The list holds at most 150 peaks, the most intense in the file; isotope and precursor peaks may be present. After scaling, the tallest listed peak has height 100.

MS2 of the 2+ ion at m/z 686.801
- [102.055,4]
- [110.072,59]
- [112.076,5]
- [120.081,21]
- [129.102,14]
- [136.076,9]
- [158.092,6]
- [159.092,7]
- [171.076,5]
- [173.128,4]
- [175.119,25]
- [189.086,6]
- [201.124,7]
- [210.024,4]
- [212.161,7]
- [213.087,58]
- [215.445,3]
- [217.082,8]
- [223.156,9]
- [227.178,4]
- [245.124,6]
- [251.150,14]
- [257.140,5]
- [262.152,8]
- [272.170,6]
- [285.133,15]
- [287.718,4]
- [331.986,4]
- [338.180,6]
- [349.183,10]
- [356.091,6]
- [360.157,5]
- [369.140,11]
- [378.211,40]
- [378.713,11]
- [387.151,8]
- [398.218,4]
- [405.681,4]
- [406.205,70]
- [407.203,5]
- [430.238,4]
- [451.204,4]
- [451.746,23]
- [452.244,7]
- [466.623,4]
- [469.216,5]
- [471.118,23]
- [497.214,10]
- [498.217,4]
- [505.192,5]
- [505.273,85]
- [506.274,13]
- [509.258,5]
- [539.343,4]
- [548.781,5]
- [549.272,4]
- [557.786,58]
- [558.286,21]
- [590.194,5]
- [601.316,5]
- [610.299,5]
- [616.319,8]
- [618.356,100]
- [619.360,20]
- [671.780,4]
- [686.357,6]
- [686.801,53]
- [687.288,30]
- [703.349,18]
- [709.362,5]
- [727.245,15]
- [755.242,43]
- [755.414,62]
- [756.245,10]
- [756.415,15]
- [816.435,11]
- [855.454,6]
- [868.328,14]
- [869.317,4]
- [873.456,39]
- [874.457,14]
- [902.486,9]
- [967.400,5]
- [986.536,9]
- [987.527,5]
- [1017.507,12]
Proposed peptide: C[+39.9949]DPDFHLVGSSR (75%)
Peak assignments:
- 110.072: immonium H
- 120.081: immonium F
- 158.092: y1-NH3+
- 175.119: y1+
- 213.087: int(DP)
- 223.156: int(HL-CO)
- 245.124: y2-NH3+
- 251.150: int(HL)
- 257.140: int(FH-CO)
- 262.152: y2+
- 285.133: int(FH)
- 349.183: y3+
- 356.091: b3+
- 360.157: int(PDF)
- 378.211: y7++
- 378.713: y7++ isotope
- 398.218: int(FHL)
- 406.205: y4+
- 451.746: y8++
- 452.244: y8++ isotope
- 471.118: b4+
- 497.214: int(PDFH)
- 498.217: int(PDFH) isotope
- 505.273: y5+
- 506.274: y5+ isotope
- 509.258: y9++
- 548.781: y10-H2O++
- 549.272: y10-NH3++
- 557.786: y10++
- 558.286: y10++ isotope
- 610.299: int(PDFHL)
- 618.356: y6+
- 619.360: y6+ isotope
- 686.801: precursor++
- 709.362: int(PDFHLV)
- 727.245: a6+
- 755.242: b6+
- 755.414: y7+
- 756.245: b6+ isotope
- 756.415: y7+ isotope
- 868.328: b7+
- 902.486: y8+
- 967.400: b8+
- 1017.507: y9+

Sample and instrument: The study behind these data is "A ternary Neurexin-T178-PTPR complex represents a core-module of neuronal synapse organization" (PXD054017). Species in the dataset: Mus musculus and Rattus norvegicus. The proteins had been digested by trypsin.